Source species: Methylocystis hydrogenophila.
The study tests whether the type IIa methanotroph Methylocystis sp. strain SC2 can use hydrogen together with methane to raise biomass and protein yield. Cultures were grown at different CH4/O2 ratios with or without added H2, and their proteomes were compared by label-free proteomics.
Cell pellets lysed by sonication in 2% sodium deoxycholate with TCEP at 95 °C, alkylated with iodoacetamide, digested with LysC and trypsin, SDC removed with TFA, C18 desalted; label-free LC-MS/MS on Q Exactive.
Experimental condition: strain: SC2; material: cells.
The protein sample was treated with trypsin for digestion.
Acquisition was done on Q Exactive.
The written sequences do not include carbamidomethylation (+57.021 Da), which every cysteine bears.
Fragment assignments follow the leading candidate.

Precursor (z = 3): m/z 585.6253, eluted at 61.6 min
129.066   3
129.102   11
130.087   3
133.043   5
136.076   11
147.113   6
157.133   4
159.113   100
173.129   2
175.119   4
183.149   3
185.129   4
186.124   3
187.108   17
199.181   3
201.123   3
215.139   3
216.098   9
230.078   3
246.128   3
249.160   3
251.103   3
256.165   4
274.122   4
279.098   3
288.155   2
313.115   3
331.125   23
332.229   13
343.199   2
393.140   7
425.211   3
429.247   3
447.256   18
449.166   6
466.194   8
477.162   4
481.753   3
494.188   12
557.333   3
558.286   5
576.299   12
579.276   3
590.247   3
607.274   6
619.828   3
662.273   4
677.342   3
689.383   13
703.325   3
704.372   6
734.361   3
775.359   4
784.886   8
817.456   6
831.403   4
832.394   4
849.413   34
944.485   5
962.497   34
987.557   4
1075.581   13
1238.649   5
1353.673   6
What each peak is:
a2	159.113
y8	962.497
y7	849.413
int TND	331.125
y4	447.256
b2	187.108
y3	332.229
y9	1075.581
y6	689.383
y5	576.299
int TNDY	494.188
imm(Y)	136.076
y1-H2O	129.102
int TN	216.098
y13++	784.886
int NDY	393.140
y1	147.113
y11	1353.673
y8-H2O	944.485
y10	1238.649
imm(C(cam))	133.043
y5-H2O	558.286
y7-H2O	831.403
b7-H2O	775.359
b6-H2O	662.273
int IC	274.122
y7-NH3	832.394
int IC-CO	246.128
int VT	201.123
int GK	186.124
int DY	279.098
y7++	425.211
int ND	230.078
int DY-CO	251.103
y11++	677.342
y1-NH3	130.087
y10++	619.828
y12++	734.361
y8++	481.753
int TND-H2O	313.115
y4-H2O	429.247
b3	288.155
int VT-CO	173.129
Best hit: SVTNDYIICLEDGKK [99%]
PTMs: only the fixed ones
Monoisotopic mass: 1753.8557 Da
Explained intensity: 83%
Bond coverage: 12 of 14
Observed mass: 1753.854 Da
Residues the ladder does not order: S1-V2, G13-K14